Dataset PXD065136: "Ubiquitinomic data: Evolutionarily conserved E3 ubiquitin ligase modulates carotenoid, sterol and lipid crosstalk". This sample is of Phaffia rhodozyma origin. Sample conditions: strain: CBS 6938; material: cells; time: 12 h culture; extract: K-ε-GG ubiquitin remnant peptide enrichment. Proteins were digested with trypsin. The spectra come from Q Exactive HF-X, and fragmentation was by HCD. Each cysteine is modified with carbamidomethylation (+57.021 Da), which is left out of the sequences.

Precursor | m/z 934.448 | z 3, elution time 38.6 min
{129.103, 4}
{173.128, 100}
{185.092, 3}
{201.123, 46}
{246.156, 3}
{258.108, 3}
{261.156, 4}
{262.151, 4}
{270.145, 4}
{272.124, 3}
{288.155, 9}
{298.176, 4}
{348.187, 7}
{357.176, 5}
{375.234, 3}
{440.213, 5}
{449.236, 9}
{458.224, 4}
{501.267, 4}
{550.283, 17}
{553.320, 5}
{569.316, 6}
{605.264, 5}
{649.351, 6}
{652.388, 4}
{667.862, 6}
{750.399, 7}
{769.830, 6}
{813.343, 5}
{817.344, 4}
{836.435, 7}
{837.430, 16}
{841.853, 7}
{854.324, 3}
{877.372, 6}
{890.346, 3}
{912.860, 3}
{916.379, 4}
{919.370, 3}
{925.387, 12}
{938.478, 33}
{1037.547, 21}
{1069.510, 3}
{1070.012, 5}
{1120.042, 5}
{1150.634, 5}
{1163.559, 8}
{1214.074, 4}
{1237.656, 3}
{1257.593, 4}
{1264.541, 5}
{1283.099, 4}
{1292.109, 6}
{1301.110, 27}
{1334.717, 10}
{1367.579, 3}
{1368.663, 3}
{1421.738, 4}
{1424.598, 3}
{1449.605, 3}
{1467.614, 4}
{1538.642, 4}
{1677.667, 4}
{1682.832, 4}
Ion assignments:
  261.156 y2 +NK
  348.187 y3 +S
  449.236 y4 +T
  550.283 y5 +T
  649.351 y6 +V
  750.399 y7 +T
  837.430 y8 +S
  938.478 y9 +T
  1037.547 y10 +V
  1150.634 y11 +I
  1237.656 y12 +S
  1334.717 y13 +P
  667.862 y13^2+
  1421.738 y14 +S
  1682.832 y17 +SSS
  1069.510 y22^2+
  1120.042 y23^2+ +T
  1163.559 y24^2+ +S
  1214.074 y25^2+ +T
  1257.593 y26^2+ +S
  1301.110 y27^2+ +S
  201.123 b2 +TV
  288.155 b3 +S
  1467.614 b16
  129.103 y1-H2O
  1292.109 y27-H2O^2+
  270.145 b3-H2O
  357.176 b4-H2O
  458.224 b5-H2O
  1449.605 b16-H2O
  817.344 b18-H2O^2+
  173.128 a2
  185.092 SP internal
  272.124 SSP internal
  298.176 PSI internal
  1070.012 y22^2+ isotope
Leading candidate: TVSSTSTSSSGHSSSSPSIVTSTVTTSNK
P(correct): 99%
Close rivals: none found
Modifications: none
Intensity explained: 76%
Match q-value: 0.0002
Protein: Zinc finger, CCCH-type (A0A0F7SL18)
Residues: 239-267
Taxon: Phaffia rhodozyma
Precursor neutral mass: 2800.322 Da
Residues whose order the peaks leave open: T1-V2, S8-H12, N28-K29